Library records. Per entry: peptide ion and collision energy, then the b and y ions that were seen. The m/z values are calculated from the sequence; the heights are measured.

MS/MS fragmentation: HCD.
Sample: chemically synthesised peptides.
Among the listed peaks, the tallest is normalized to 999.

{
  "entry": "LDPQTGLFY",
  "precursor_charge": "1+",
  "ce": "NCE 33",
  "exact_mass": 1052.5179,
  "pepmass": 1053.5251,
  "mz_values": [229.118, 329.150, 454.230, 555.277, 600.303, 612.299, 725.383, 825.414, 872.451],
  "intensity_values": [37, 574, 92, 278, 204, 703, 999, 980, 296],
  "annotation": ["b2", "y2", "b4", "b5", "y5", "b6", "b7", "y7", "b8"]
}

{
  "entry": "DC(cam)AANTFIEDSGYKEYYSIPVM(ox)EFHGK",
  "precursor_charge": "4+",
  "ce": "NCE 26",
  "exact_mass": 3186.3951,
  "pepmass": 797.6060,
  "mz_values": [147.113, 204.134, 276.065, 341.193, 347.102, 382.673, 418.139, 480.734, 488.262, 532.182, 537.276, 580.792, 617.304, 633.230, 662.324, 684.324, 764.340, 780.298, 851.357, 863.408, 872.424, 886.081, 893.382, 932.888, 960.461, 971.453, 982.467, 1022.425, 1025.983, 1073.545, 1083.496, 1148.017, 1160.577, 1204.559, 1278.094, 1323.640, 1328.617],
  "intensity_values": [50, 50, 380, 50, 250, 10, 90, 779, 40, 30, 50, 10, 50, 60, 10, 20, 130, 30, 40, 80, 20, 10, 30, 10, 999, 30, 30, 20, 30, 40, 40, 70, 70, 70, 40, 30, 10],
  "annotation": ["y1", "y2", "b2", "y3", "b3", "y6(2+)", "b4", "y8(2+)", "y4", "b5", "y9(2+)", "y10(2+)", "y5", "b6", "y11(2+)", "y17(3+)", "y6", "b7", "b15(2+)", "y7", "y14(2+)", "y22(3+)", "b8", "b16(2+)", "y8", "y25(3+)", "y16(2+)", "b9", "y17(2+)", "y9", "y18(2+)", "y19(2+)", "y10", "y20(2+)", "y21(2+)", "y11", "y22(2+)"]
}

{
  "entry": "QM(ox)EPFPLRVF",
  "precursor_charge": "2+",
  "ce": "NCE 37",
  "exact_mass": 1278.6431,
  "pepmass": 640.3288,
  "mz_values": [166.086, 265.155, 276.101, 316.200, 405.144, 421.256, 508.255, 534.340, 557.789, 631.393, 778.461, 875.514, 1004.556],
  "intensity_values": [100, 10, 100, 60, 20, 90, 10, 40, 30, 759, 160, 999, 260],
  "annotation": ["y1", "y2", "b2", "y5(2+)", "b3", "y3", "b8(2+)", "y4", "b9(2+)", "y5", "y6", "y7", "y8"]
}

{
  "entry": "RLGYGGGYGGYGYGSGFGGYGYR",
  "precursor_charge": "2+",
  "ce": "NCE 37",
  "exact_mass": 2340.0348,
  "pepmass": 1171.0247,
  "mz_values": [175.119, 270.192, 338.182, 395.204, 604.320, 615.289, 661.342, 672.310, 819.378, 824.405, 876.400, 881.426, 938.448, 963.432, 1020.453, 1101.511, 1158.533, 1183.517, 1240.538, 1321.596, 1378.617, 1460.623, 1465.650, 1517.644, 1522.671, 1737.729, 1783.782, 1794.751, 1851.772],
  "intensity_values": [999, 110, 90, 130, 130, 160, 70, 250, 140, 140, 270, 130, 190, 160, 350, 280, 280, 170, 260, 120, 130, 100, 80, 340, 170, 90, 90, 130, 190],
  "annotation": ["y1", "b2", "y2", "y3", "b6", "y5", "b7", "y6", "y7", "b8", "y8", "b9", "b10", "y9", "y10", "b11", "b12", "y11", "y12", "b13", "b14", "y14", "b15", "y15", "b16", "y17", "b19", "y18", "y19"]
}

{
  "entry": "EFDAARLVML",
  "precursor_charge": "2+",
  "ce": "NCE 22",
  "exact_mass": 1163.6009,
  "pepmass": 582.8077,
  "mz_values": [132.102, 263.142, 277.118, 451.740, 517.260, 631.396, 702.433, 773.470, 803.405, 888.497, 902.473, 1033.514],
  "intensity_values": [529, 999, 140, 230, 310, 120, 130, 140, 100, 529, 959, 360],
  "annotation": ["y1", "y2", "b2", "b8(2+)", "b9(2+)", "y5", "y6", "y7", "b7", "y8", "b8", "b9"]
}

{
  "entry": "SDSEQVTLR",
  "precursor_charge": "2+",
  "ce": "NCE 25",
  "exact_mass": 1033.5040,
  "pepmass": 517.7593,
  "mz_values": [175.119, 203.066, 288.203, 290.098, 308.692, 373.214, 389.251, 416.730, 419.141, 474.243, 488.319, 547.199, 616.378, 646.268, 745.420, 747.316, 832.452, 860.400, 947.479],
  "intensity_values": [150, 619, 150, 200, 70, 20, 749, 250, 110, 40, 699, 120, 979, 100, 370, 20, 999, 10, 50],
  "annotation": ["y1", "b2", "y2", "b3", "y5(2+)", "y6(2+)", "y3", "y7(2+)", "b4", "y8(2+)", "y4", "b5", "y5", "b6", "y6", "b7", "y7", "b8", "y8"]
}